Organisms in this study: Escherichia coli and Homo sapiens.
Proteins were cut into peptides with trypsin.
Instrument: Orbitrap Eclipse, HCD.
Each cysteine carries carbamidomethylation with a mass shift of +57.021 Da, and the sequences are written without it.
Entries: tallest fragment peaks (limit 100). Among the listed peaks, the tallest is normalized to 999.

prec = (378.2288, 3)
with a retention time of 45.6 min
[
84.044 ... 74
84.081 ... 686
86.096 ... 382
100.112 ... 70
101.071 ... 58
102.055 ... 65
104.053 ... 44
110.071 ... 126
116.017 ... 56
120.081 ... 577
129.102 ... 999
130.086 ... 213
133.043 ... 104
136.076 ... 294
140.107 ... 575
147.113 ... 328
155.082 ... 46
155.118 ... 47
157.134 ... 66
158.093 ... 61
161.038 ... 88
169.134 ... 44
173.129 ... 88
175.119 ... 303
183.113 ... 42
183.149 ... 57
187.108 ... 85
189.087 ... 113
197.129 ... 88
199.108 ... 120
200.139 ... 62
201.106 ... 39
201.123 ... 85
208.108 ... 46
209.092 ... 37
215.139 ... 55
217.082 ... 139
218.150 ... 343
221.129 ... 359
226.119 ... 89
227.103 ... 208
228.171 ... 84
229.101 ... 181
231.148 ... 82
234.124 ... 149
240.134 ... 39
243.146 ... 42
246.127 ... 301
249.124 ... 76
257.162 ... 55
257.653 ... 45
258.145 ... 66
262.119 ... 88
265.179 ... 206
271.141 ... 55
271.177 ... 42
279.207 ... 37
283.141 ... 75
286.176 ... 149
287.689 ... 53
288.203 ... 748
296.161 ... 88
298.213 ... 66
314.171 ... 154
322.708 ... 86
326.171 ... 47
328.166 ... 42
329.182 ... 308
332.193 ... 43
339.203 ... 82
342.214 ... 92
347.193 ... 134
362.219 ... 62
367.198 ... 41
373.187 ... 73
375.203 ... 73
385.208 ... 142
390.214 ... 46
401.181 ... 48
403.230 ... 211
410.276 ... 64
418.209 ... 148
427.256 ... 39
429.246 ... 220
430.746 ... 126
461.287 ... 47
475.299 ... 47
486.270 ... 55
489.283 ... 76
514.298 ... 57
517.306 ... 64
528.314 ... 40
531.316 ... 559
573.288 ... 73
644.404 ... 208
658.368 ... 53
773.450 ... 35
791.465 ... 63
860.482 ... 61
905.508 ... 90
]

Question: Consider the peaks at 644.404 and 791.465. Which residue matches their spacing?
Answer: A gap of 147.061 fits phenylalanine (F), residue mass 147.068.

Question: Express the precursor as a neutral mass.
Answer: With 1.00728 as the proton mass, (m/z − 1.00728) × 3 = 1131.665 Da.

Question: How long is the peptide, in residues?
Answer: It contains 9 residues.

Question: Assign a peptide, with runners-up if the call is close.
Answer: VKNFLK[+56.0262]EAK, 90%

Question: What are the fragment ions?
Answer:
* 129.10 = y1-H2O
* 84.08 = immonium K-NH3
* 120.08 = immonium F
* 531.32 = y4
* 86.10 = immonium L/I
* 218.15 = y2
* 147.11 = y1
* 329.18 = y3-H2O
* 130.09 = y1-NH3
* 644.40 = y5
* 385.21 = int(K[+56.0262]EA)
* 347.19 = y3
* 342.21 = b3
* 905.51 = y7
* 201.12 = y2-NH3
* 228.17 = b2
* 489.28 = b4
* 84.04 = immonium E-H2O
* 375.20 = int(NFL)
* 102.06 = immonium E
* 517.31 = y8 2+
* 791.47 = y6
* 200.14 = y2-H2O
* 461.29 = a4
* 390.21 = int(KNF)
* 367.20 = int(K[+56.0262]EA-H2O)
* 427.26 = int(LK[+56.0262]E)
* 773.45 = y6-H2O

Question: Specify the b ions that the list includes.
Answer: b2, b3 and b4.

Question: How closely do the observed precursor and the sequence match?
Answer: The computed m/z is 378.2290; the error is therefore -0.6 ppm.

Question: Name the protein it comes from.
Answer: Clathrin heavy chain 2 (CLTCL1, P53675, Homo sapiens), residues 759 to 767 (shared; other genes: 1).

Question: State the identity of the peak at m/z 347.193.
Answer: Peak m/z 347.193 -> y3: the last 3 residues (EAK), charge 1+.